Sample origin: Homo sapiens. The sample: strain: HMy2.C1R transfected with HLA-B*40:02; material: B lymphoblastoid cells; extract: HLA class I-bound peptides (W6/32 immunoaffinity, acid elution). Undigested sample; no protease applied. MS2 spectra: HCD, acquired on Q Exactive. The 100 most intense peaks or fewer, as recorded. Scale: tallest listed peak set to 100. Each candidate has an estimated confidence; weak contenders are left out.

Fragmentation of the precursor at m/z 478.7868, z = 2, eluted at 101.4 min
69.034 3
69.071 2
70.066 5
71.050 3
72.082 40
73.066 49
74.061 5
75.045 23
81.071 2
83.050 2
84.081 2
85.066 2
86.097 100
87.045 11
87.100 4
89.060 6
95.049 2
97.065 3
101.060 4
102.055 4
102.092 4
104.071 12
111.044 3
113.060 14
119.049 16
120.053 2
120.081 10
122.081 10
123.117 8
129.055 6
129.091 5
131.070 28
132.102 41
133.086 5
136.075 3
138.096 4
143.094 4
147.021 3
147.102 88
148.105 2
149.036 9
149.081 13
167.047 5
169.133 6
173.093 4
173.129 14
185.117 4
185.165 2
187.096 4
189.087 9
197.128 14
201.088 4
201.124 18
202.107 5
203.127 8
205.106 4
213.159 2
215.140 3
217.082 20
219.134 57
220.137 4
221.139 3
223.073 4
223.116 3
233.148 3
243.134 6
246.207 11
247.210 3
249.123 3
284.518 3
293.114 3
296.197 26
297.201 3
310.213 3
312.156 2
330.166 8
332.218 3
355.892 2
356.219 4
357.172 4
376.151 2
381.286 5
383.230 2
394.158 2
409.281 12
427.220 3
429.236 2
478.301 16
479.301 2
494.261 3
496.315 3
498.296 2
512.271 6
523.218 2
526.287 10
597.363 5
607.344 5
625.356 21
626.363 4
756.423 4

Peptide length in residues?
The peptide is 9 residues long.

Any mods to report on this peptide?
The answer is no.

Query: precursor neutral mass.
That works out to 955.559 Da: (m/z − 1.00728) × 2.

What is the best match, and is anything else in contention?
  SELPVVISL: confident

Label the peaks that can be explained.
{"70.07": "immonium P", "72.08": "immonium V", "86.10": "immonium L/I", "87.10": "immonium L/I iso1", "102.06": "immonium E", "132.10": "y1+", "189.09": "a2+", "201.12": "y2-H2O+", "217.08": "b2+", "219.13": "y2+", "220.14": "y2+ iso1", "296.20": "PVV internal", "297.20": "PVV internal iso1", "310.21": "LPV internal", "312.16": "b3-H2O+", "330.17": "b3+", "332.22": "y3+", "409.28": "LPVV internal", "427.22": "b4+", "496.32": "PVVIS internal", "526.29": "b5+", "597.36": "a6+", "607.34": "b6-H2O+", "625.36": "b6+", "626.36": "b6+ iso1"}

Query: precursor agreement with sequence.
Theory gives m/z 478.7868; the error is then +0.1 ppm.